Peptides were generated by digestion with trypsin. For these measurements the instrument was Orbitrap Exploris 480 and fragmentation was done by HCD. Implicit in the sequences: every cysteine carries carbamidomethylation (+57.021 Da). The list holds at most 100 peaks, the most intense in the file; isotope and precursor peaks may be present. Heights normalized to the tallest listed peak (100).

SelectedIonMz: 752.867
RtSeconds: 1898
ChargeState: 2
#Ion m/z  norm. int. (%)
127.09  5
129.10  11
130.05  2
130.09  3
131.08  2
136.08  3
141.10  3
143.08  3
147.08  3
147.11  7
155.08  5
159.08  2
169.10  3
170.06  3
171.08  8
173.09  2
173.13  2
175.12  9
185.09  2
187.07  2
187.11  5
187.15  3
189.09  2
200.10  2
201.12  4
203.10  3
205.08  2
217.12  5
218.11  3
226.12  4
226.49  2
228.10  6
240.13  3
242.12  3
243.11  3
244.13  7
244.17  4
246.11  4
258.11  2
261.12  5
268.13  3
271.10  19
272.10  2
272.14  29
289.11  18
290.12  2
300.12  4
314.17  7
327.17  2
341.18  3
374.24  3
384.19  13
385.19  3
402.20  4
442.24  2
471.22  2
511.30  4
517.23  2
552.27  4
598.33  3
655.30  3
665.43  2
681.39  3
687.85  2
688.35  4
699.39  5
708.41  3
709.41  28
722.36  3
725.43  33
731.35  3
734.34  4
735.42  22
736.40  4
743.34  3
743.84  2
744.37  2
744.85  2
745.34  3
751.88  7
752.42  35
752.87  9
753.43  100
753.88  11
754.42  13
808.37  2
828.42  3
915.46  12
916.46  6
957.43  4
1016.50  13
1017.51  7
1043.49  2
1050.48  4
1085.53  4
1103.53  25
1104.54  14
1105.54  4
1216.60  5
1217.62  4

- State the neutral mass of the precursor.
  The m/z less the proton mass (1.00728), all multiplied by 2, is 1503.719 Da.

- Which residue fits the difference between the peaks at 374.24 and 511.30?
  The spacing of 137.06 matches histidine (H), whose residue mass is 137.06.

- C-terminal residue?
  Lysine, symbol K.

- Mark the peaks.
  1103.53 y10, 271.10 b3-H2O, 289.11 b3, 1104.54 y10+i, 384.19 b4-H2O, 1016.50 y9, 915.46 y8, 129.10 y1-H2O, 1017.51 y9+i, 147.11 y1, 916.46 y8+i, 261.12 a3, 511.30 y4, 552.27 y10²⁺, 402.20 b4, 1105.54 y10+2i, 1085.53 y10-H2O, 828.42 y7, 374.24 y3, 130.09 y1-NH3, 170.06 b2-H2O, 598.33 y5, 385.19 b4-H2O+i, 687.85 y13²⁺, 290.12 b3+i, 471.22 b5-H2O

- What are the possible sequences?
  [Carbamyl]-SGTLSTSETSHNLK
Conf.: 90%

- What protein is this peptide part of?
  Elongation factor 2 (EFT2, A0ABP0AJT9, Sporothrix eucalyptigena), residues 488 to 501.

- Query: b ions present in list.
  b3 and b4.